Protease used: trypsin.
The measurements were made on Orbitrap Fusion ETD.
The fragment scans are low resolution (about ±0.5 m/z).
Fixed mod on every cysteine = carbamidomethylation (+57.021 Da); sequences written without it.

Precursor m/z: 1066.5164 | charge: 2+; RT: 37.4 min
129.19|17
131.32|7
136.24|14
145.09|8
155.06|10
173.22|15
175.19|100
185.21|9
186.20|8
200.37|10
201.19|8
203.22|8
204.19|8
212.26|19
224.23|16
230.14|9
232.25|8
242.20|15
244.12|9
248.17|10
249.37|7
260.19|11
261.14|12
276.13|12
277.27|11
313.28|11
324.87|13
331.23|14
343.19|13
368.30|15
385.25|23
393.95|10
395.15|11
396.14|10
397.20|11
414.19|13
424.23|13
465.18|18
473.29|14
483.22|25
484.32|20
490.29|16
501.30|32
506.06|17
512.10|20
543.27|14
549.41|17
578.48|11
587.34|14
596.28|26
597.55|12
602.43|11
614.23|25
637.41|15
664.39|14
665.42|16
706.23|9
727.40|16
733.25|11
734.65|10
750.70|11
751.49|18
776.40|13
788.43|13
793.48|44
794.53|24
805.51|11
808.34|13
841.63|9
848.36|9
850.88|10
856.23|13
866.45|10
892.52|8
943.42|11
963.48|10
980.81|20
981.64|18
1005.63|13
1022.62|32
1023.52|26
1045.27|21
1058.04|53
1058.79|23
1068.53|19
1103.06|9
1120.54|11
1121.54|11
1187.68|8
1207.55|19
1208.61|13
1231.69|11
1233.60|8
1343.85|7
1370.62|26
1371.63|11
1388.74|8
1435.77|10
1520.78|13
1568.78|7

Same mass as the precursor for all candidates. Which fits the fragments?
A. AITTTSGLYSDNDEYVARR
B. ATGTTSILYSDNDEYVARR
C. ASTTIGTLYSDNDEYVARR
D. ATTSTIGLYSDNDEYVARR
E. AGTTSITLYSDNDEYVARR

B; ATGTTSILYSDNDEYVARR.

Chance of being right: 99%
Ion assignments:
  136.24 imm(Y)
  145.09 a2+
  155.06 b2-H2O+
  173.22 b2+
  175.19 y1+
  212.26 b3-H2O+
  230.14 b3+
  313.28 b4-H2O+ or y2-H2O+
  331.23 b4+ or y2+
  385.25 y3-NH3+
  414.19 b5-H2O+
  501.30 y4+
  614.23 b7-H2O+
  664.39 y5+
  727.40 b8-H2O+
  776.40 y6-NH3+
  793.48 y6+
  794.53 y6+ isotope
  892.52 y15-H2O++
  980.81 y17++
  1022.62 y8+
  1023.52 y8+ isotope
  1120.54 y9-NH3+
  1207.55 b12-NH3+ or y10-NH3+
  1370.62 y11-NH3+
  1371.63 y11-NH3+ isotope